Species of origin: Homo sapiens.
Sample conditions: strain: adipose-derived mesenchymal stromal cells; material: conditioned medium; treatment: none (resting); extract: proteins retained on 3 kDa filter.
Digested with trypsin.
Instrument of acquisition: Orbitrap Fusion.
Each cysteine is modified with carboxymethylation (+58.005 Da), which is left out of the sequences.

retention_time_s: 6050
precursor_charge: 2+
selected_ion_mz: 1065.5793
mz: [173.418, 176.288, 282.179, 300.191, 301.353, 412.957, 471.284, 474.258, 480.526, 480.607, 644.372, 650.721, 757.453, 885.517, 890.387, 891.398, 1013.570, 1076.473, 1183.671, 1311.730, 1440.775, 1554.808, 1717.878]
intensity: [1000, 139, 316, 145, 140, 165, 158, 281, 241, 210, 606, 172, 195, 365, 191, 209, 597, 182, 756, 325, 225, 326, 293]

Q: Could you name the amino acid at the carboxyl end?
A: R (arginine).

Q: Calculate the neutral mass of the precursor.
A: 2129.144 Da. Working: subtract the proton mass 1.00728 from the m/z, then multiply by 2.

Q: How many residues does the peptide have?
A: 19 amino acid residues.

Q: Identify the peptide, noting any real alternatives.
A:
* LVSIYNEQGIQQIGLELGR (99%)

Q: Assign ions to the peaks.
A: b3-H2O at 282.179, b3 at 300.191, y6 at 644.372, y7 at 757.453, y8 at 885.517, y9 at 1013.570, y11 at 1183.671, y12 at 1311.730, y13 at 1440.775, y14 at 1554.808, y15 at 1717.878

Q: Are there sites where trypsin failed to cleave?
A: No site was missed.

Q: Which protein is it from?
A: Collagen alpha-1(V) chain (COL5A1, P20908), residues 116 to 134.

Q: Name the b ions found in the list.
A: b3.

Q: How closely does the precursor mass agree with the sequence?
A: The m/z should be 1065.5813 in theory, so the error is -1.9 ppm.